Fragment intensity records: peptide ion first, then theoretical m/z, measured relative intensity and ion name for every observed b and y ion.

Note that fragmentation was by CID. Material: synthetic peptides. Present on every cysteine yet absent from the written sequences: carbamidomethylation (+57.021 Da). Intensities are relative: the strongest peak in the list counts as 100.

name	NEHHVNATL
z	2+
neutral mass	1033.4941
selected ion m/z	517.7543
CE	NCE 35
| mass/charge | RelativeIntensity | ion |
| ----- | ----- | ----- |
| 233.150 | 12 | y2+ |
| 244.093 | 2 | b2+ |
| 304.187 | 2 | y3+ |
| 366.165 | 8 | b6++ |
| 381.152 | 2 | b3+ |
| 396.212 | 2 | y7++ |
| 401.683 | 33 | b7++ |
| 418.230 | 3 | y4+ |
| 452.207 | 100 | b8++ |
| 617.279 | 14 | b5+ |
| 654.357 | 2 | y6+ |
| 731.322 | 9 | b6+ |
| 791.416 | 7 | y7+ |
| 802.359 | 20 | b7+ |
| 903.407 | 2 | b8+ |

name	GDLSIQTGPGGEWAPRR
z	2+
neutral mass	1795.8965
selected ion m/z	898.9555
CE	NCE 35
| mass/charge | RelativeIntensity | ion |
| ----- | ----- | ----- |
| 428.273 | 1 | y3+ |
| 541.778 | 2 | y10++ |
| 592.302 | 1 | y11++ |
| 685.389 | 4 | y5+ |
| 712.873 | 1 | y13++ |
| 756.389 | 2 | y14++ |
| 812.931 | 100 | y15++ |
| 814.432 | 22 | y6+ |
| 869.436 | 1 | b9+ |
| 870.445 | 1 | y16++ |
| 871.453 | 4 | y7+ |
| 1025.528 | 1 | y9+ |
| 1082.549 | 1 | y10+ |
| 1622.792 | 1 | b16+ |

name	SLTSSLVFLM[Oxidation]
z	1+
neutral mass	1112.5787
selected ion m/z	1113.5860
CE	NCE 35
| mass/charge | RelativeIntensity | ion |
| ----- | ----- | ----- |
| 426.206 | 21 | y3+ |
| 525.274 | 49 | y4+ |
| 589.319 | 17 | b6+ |
| 638.358 | 7 | y5+ |
| 688.388 | 59 | b7+ |
| 725.390 | 10 | y6+ |
| 812.422 | 8 | y7+ |
| 835.456 | 51 | b8+ |
| 913.470 | 24 | y8+ |
| 948.540 | 100 | b9+ |

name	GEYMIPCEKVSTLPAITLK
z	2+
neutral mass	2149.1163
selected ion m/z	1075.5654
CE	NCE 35
| mass/charge | RelativeIntensity | ion |
| ----- | ----- | ----- |
| 350.135 | 6 | b3+ |
| 361.245 | 2 | y3+ |
| 474.329 | 2 | y4+ |
| 481.175 | 7 | b4+ |
| 554.744 | 1 | b9++ |
| 594.259 | 6 | b5+ |
| 642.419 | 21 | y6+ |
| 730.413 | 1 | y13++ |
| 755.503 | 5 | y7+ |
| 778.939 | 67 | y14++ |
| 803.386 | 1 | b14++ |
| 835.482 | 13 | y15++ |
| 856.550 | 4 | y8+ |
| 901.002 | 6 | y16++ |
| 943.582 | 19 | y9+ |
| 945.971 | 8 | b17++ |
| 980.385 | 5 | b8+ |
| 982.533 | 18 | y17++ |
| 1002.513 | 3 | b18++ |
| 1042.651 | 14 | y10+ |
| 1047.055 | 74 | y18++ |
| 1108.480 | 1 | b9+ |
| 1170.746 | 9 | y11+ |
| 1207.549 | 6 | b10+ |
| 1294.581 | 3 | b11+ |
| 1299.788 | 7 | y12+ |
| 1395.628 | 2 | b12+ |
| 1459.819 | 3 | y13+ |
| 1508.712 | 9 | b13+ |
| 1556.872 | 100 | y14+ |
| 1669.956 | 3 | y15+ |
| 1789.886 | 6 | b16+ |

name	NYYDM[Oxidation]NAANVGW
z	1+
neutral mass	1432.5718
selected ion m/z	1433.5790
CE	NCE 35
| mass/charge | RelativeIntensity | ion |
| ----- | ----- | ----- |
| 617.304 | 3 | y6+ |
| 703.239 | 1 | b5+ |
| 731.347 | 2 | y7+ |
| 817.282 | 2 | b6+ |
| 878.383 | 8 | y8+ |
| 888.319 | 10 | b7+ |
| 959.356 | 9 | b8+ |
| 993.409 | 2 | y9+ |
| 1073.399 | 14 | b9+ |
| 1156.473 | 10 | y10+ |
| 1172.468 | 100 | b10+ |
| 1229.489 | 15 | b11+ |
| 1319.536 | 2 | y11+ |

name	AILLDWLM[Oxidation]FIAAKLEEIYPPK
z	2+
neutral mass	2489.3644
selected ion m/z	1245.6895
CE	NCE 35
| mass/charge | RelativeIntensity | ion |
| ----- | ----- | ----- |
| 504.282 | 27 | y4+ |
| 617.366 | 18 | y5+ |
| 712.403 | 27 | b6+ |
| 746.408 | 27 | y6+ |
| 825.487 | 27 | b7+ |
| 872.989 | 18 | b15++ |
| 875.451 | 27 | y7+ |
| 889.992 | 9 | y15++ |
| 937.510 | 18 | b16++ |
| 972.522 | 45 | b8+ |
| 983.031 | 91 | y16++ |
| 988.535 | 55 | y8+ |
| 994.052 | 9 | b17++ |
| 1040.545 | 27 | y17++ |
| 1075.584 | 18 | b18++ |
| 1097.087 | 36 | y18++ |
| 1116.630 | 64 | y9+ |
| 1119.591 | 45 | b9+ |
| 1153.629 | 27 | y19++ |
| 1172.637 | 18 | b20++ |
| 1187.667 | 100 | y10+ |
| 1210.171 | 27 | y20++ |
| 1232.675 | 18 | b10+ |
| 1258.704 | 73 | y11+ |
| 1303.712 | 18 | b11+ |
| 1371.788 | 55 | y12+ |
| 1374.749 | 27 | b12+ |
| 1518.857 | 45 | y13+ |
| 1615.928 | 9 | b14+ |
| 1665.892 | 45 | y14+ |
| 1744.971 | 9 | b15+ |
| 1778.976 | 27 | y15+ |
| 1874.013 | 18 | b16+ |

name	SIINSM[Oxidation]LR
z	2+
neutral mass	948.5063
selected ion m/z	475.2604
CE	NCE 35
| mass/charge | RelativeIntensity | ion |
| ----- | ----- | ----- |
| 175.119 | 4 | y1+ |
| 201.123 | 41 | b2+ |
| 288.203 | 10 | y2+ |
| 314.207 | 16 | b3+ |
| 375.202 | 74 | y6++ |
| 428.250 | 6 | b4+ |
| 431.744 | 2 | y7++ |
| 435.238 | 6 | y3+ |
| 515.282 | 2 | b5+ |
| 522.270 | 20 | y4+ |
| 636.313 | 60 | y5+ |
| 662.318 | 4 | b6+ |
| 749.397 | 100 | y6+ |
| 775.402 | 3 | b7+ |

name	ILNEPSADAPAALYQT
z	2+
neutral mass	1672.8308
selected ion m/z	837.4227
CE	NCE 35
| mass/charge | RelativeIntensity | ion |
| ----- | ----- | ----- |
| 248.124 | 5 | y2+ |
| 341.218 | 5 | b3+ |
| 411.187 | 25 | y3+ |
| 470.261 | 31 | b4+ |
| 524.271 | 21 | y4+ |
| 567.314 | 2 | b5+ |
| 595.309 | 14 | y5+ |
| 654.346 | 7 | b6+ |
| 666.346 | 5 | y6+ |
| 725.383 | 21 | b7+ |
| 763.398 | 100 | y7+ |
| 840.410 | 4 | b8+ |
| 911.447 | 76 | b9+ |
| 949.463 | 16 | y9+ |
| 1008.500 | 3 | b10+ |
| 1020.500 | 7 | y10+ |
| 1079.537 | 29 | b11+ |
| 1107.532 | 2 | y11+ |
| 1150.574 | 68 | b12+ |
| 1204.584 | 30 | y12+ |
| 1263.658 | 95 | b13+ |
| 1333.627 | 5 | y13+ |
| 1426.721 | 42 | b14+ |

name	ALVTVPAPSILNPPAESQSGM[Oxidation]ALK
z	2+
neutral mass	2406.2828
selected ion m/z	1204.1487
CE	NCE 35
| mass/charge | RelativeIntensity | ion |
| ----- | ----- | ----- |
| 385.245 | 1 | b4+ |
| 484.313 | 8 | b5+ |
| 535.291 | 2 | y5+ |
| 581.366 | 3 | b6+ |
| 616.303 | 2 | y12++ |
| 622.323 | 2 | y6+ |
| 652.403 | 2 | b7+ |
| 673.324 | 1 | y13++ |
| 729.867 | 1 | y14++ |
| 836.488 | 3 | b9+ |
| 837.413 | 4 | y8+ |
| 878.451 | 10 | y17++ |
| 913.969 | 1 | y18++ |
| 949.572 | 7 | b10+ |
| 962.496 | 100 | y19++ |
| 966.456 | 4 | y9+ |
| 1012.030 | 14 | y20++ |
| 1037.493 | 3 | y10+ |
| 1062.656 | 15 | b11+ |
| 1112.088 | 2 | y22++ |
| 1134.546 | 3 | y11+ |
| 1168.630 | 5 | y23++ |
| 1176.699 | 37 | b12+ |
| 1231.599 | 90 | y12+ |
| 1345.642 | 31 | y13+ |
| 1370.804 | 2 | b14+ |
| 1441.841 | 2 | b15+ |
| 1458.726 | 15 | y14+ |
| 1570.884 | 6 | b16+ |
| 1571.810 | 3 | y15+ |
| 1755.895 | 32 | y17+ |
| 1785.974 | 4 | b18+ |
| 1826.932 | 8 | y18+ |
| 1923.984 | 89 | y19+ |